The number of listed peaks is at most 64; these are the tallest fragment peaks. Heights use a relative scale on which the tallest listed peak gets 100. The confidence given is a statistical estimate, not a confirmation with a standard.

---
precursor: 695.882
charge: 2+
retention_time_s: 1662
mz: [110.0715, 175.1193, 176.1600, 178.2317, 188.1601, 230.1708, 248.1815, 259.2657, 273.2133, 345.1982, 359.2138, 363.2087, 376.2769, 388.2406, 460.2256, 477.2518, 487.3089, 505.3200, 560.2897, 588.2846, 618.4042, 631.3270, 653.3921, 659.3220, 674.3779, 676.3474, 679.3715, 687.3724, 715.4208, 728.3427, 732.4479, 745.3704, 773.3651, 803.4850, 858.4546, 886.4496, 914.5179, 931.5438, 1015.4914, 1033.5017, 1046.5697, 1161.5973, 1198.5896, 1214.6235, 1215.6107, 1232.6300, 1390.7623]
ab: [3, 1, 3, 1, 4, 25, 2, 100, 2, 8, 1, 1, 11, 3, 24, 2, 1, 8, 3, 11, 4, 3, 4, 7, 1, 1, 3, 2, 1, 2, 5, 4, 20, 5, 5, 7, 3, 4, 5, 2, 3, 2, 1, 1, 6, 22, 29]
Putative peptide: [TMT6plex]-DDQANIEK[TMT6plex] (prob. 99%)
Molecular formula: C53[13C]8H101N13[15N]2O21 | Matched intensity: 54% | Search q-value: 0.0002 | From protein: dITP/XTP pyrophosphatase (ysnA, P94558) | Position in protein: 98-105 | Taxon: Bacillus subtilis | Residues the ladder does not order: none
Peak assignments: 376.28 [y1+ +K[TMT6plex]], 505.32 [y2+ +E], 618.40 [y3+ +I], 732.45 [y4+ +N], 803.49 [y5+ +A], 931.54 [y6+ +Q], 1046.57 [y7+ +D], 345.20 [b1+ +[TMT6plex]-D], 460.23 [b2+ +D], 588.28 [b3+ +Q], 659.32 [b4+ +A], 773.37 [b5+ +N], 886.45 [b6+ +I], 1015.49 [b7+ +E], 487.31 [y2-H2O+], 715.42 [y4-NH3+], 914.52 [y6-NH3+], 560.29 [a3+], 631.33 [a4+], 745.37 [a5+], 858.45 [a6+], 687.37 [parent-NH3++], 1390.76 [parent+], 230.17 [whole tag]

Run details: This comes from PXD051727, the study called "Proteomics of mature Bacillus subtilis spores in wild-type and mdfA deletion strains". The sample comes from Bacillus subtilis PY79. The sample: strain: PY79; material: mature spores; extract: high pH reversed-phase peptide fraction; fraction: 1. The sample was digested using trypsin. Acquired on Orbitrap Fusion.